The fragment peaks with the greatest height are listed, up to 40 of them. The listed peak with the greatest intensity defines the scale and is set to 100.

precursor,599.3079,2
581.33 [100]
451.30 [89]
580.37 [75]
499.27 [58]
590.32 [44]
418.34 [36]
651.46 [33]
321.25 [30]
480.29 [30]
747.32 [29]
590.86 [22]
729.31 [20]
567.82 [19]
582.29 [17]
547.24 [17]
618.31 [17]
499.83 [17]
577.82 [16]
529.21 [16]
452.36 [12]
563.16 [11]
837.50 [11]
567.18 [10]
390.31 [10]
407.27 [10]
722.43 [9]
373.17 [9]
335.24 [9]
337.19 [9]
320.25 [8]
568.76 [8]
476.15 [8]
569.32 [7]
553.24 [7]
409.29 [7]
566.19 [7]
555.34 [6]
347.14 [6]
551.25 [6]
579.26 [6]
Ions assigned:
451.30 y1+
452.36 y1+ 13C
476.15 b4+
499.27 y6++
529.21 b5-H2O+
547.24 b5+
580.37 y2+
590.32 p-H2O++
618.31 b6+
651.46 y3+
722.43 y4+
729.31 b7-H2O+
747.32 b7+
837.50 y5+
Candidates:
1) TVC(cam)DAAEK(tmtpro) - almost certain, 99%
PTMs: carbamidomethylation on C3 and a TMTpro tag on K8
Molecular formula: C43[13C]7H85N11[15N]2O18S
Calculated mass: 1196.6032 Da
Precursor error: -1.6 ppm
Explained intensity: 51%
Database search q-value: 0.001
Protein match: Perilipin-3 (PLIN3, O60664)
Protein positions: 58-65

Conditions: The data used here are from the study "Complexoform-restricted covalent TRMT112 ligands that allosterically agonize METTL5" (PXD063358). The sample was obtained from Homo sapiens. Digested with trypsin. Fragmentation type: CID. Low-resolution MS/MS; allow 0.5 m/z on fragment masses.